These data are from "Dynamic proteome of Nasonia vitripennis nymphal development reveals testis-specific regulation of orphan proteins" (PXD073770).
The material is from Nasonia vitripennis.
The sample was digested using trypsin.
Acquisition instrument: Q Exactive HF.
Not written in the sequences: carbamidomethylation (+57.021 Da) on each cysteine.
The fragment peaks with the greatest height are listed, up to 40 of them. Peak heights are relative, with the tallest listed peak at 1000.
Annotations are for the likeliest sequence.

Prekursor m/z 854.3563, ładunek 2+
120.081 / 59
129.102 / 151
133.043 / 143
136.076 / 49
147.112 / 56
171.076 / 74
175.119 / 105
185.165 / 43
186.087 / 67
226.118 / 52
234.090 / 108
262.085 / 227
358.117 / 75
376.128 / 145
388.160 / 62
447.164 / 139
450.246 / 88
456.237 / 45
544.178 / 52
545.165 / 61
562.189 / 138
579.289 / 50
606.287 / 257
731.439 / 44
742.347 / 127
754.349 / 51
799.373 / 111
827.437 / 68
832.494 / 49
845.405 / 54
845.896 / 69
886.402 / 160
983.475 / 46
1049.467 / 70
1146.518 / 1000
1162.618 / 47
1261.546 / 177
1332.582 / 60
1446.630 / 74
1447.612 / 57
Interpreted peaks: 175.119 -> y1, 450.246 -> y4, 579.289 -> y5, 742.347 -> y6, 799.373 -> y7, 886.402 -> y8, 1049.467 -> y9, 1146.518 -> y10, 1261.546 -> y11, 1332.582 -> y12, 1446.630 -> y13, 262.085 -> b2, 376.128 -> b3, 447.164 -> b4, 562.189 -> b5, 358.117 -> b3-H2O, 544.178 -> b5-H2O, 545.165 -> b5-NH3, 133.043 -> a1, 234.090 -> a2, 186.087 -> NA internal, 120.081 -> imm F, 136.076 -> imm Y
Best candidate: CTNADPYSGYEGAFR 99%
Formula: C73H102N20O26S
Calculated monoisotopic mass: 1706.6995 Da
Precursor mass error: -0.8 ppm
Intensity explained: 73%
Cleavages seen: 11 of 14
Protein match: Transferrin-like domain-containing protein (A0A7M7G350)
Residues: 221-235
Species: Nasonia vitripennis
Stretches of unproven order: C1-T2, G12-F14